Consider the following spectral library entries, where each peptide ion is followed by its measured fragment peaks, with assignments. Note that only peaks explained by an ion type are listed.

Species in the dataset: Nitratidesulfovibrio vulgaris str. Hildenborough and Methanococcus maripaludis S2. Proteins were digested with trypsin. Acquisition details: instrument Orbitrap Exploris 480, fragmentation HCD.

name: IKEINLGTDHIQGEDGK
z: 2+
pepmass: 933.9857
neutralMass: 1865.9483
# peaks
(129.103 m/z, 754) "y1-H2O"
(204.135 m/z, 349) "y2"
(242.187 m/z, 317) "b2"
(319.161 m/z, 289) "y3"
(371.230 m/z, 558) "b3"
(484.318 m/z, 210) "b4"
(505.227 m/z, 550) "y5"
(581.330 m/z, 167) "b5-NH3"
(598.358 m/z, 235) "b5"
(616.255 m/z, 242) "y6-NH3"
(633.285 m/z, 393) "y6"
(711.442 m/z, 331) "b6"
(746.368 m/z, 226) "y7"
(748.879 m/z, 218) "y14^2+"
(804.886 m/z, 157) "y15-NH3^2+"
(813.396 m/z, 346) "y15^2+"
(832.418 m/z, 214) "b15^2+"
(832.918 m/z, 271) "b15^2+ isotope"
(877.447 m/z, 355) "y16^2+"
(883.428 m/z, 542) "y8"
(924.981 m/z, 448) "precursor-H2O^2+"
(925.478 m/z, 915) "precursor-NH3^2+"
(984.536 m/z, 211) "b9"
(998.464 m/z, 151) "y9"
(1099.511 m/z, 164) "y10"
(1121.596 m/z, 144) "b10"
(1138.517 m/z, 116) "y11-H2O"
(1156.529 m/z, 999) "y11"
(1234.683 m/z, 244) "b11"
(1269.615 m/z, 339) "y12"
(1362.757 m/z, 241) "b12"
(1383.652 m/z, 520) "y13"
(1496.736 m/z, 199) "y14"
$$$$
Estimated probability: 0.99

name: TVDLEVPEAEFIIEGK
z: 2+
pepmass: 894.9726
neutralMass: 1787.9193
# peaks
(120.081 m/z, 78) "imm F"
(129.102 m/z, 264) "y1-H2O"
(173.129 m/z, 301) "a2"
(201.124 m/z, 268) "b2"
(204.134 m/z, 57) "y2"
(229.119 m/z, 156) "DL internal"
(243.134 m/z, 82) "LE internal"
(298.139 m/z, 65) "b3-H2O"
(316.151 m/z, 393) "b3"
(333.175 m/z, 54) "y3"
(358.161 m/z, 214) "DLE internal"
(401.240 m/z, 64) "a4"
(411.226 m/z, 72) "b4-H2O"
(427.183 m/z, 116) "PEAE internal"
(429.236 m/z, 114) "b4"
(446.262 m/z, 108) "y4"
(457.229 m/z, 89) "VDLE internal"
(540.267 m/z, 268) "b5-H2O"
(558.278 m/z, 205) "b5"
(566.794 m/z, 63) "y10^2+"
(574.253 m/z, 145) "PEAEF internal"
(639.336 m/z, 86) "b6-H2O"
(657.350 m/z, 60) "b6"
(687.338 m/z, 191) "PEAEFI internal"
(706.418 m/z, 59) "y6"
(1132.590 m/z, 999) "y10"
(1231.656 m/z, 177) "y11"
(1360.699 m/z, 90) "y12"
$$$$
Estimated probability: 0.99

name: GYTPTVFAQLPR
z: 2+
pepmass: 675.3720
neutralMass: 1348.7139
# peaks
(120.081 m/z, 502) "imm F"
(136.076 m/z, 401) "imm Y"
(171.114 m/z, 175) "TP-CO internal"
(175.120 m/z, 172) "y1"
(181.098 m/z, 147) "TP-H2O internal"
(193.098 m/z, 374) "a2"
(199.109 m/z, 203) "TP internal"
(221.093 m/z, 273) "b2"
(272.173 m/z, 146) "y2"
(300.158 m/z, 108) "TPT internal"
(322.142 m/z, 156) "b3"
(513.318 m/z, 150) "y4"
(514.801 m/z, 399) "y9^2+"
(556.321 m/z, 242) "y10-H2O^2+"
(584.357 m/z, 343) "y5"
(731.425 m/z, 927) "y6"
(830.494 m/z, 460) "y7"
(931.544 m/z, 404) "y8"
(1028.595 m/z, 999) "y9"
$$$$
Estimated probability: 0.99

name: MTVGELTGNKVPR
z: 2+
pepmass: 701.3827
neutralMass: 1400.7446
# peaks
(104.053 m/z, 138) "imm M"
(175.119 m/z, 78) "y1"
(205.101 m/z, 243) "a2"
(215.085 m/z, 381) "b2-H2O"
(233.096 m/z, 392) "b2"
(255.145 m/z, 47) "y2-NH3"
(258.145 m/z, 60) "TVG internal"
(272.172 m/z, 478) "y2"
(286.138 m/z, 98) "VGE internal"
(314.154 m/z, 255) "b3-H2O"
(371.240 m/z, 163) "y3"
(387.187 m/z, 51) "TVGE internal"
(389.186 m/z, 83) "b4"
(442.771 m/z, 89) "y8^2+"
(499.338 m/z, 72) "y4"
(500.218 m/z, 56) "b5-H2O"
(507.292 m/z, 70) "y9^2+"
(518.227 m/z, 100) "b5"
(535.803 m/z, 361) "y10^2+"
(576.332 m/z, 55) "y11-H2O^2+"
(585.336 m/z, 596) "y11^2+"
(635.861 m/z, 254) "y12^2+"
(670.402 m/z, 491) "y6"
(692.376 m/z, 144) "precursor-H2O^2+"
(692.876 m/z, 181) "precursor-H2O^2+ isotope"
(771.449 m/z, 813) "y7"
(884.533 m/z, 588) "y8"
(1013.576 m/z, 239) "y9"
(1053.580 m/z, 61) "y10-NH3"
(1070.598 m/z, 999) "y10"
(1130.589 m/z, 118) "b11"
(1169.666 m/z, 389) "y11"
(1270.715 m/z, 75) "y12"
$$$$
Estimated probability: 0.99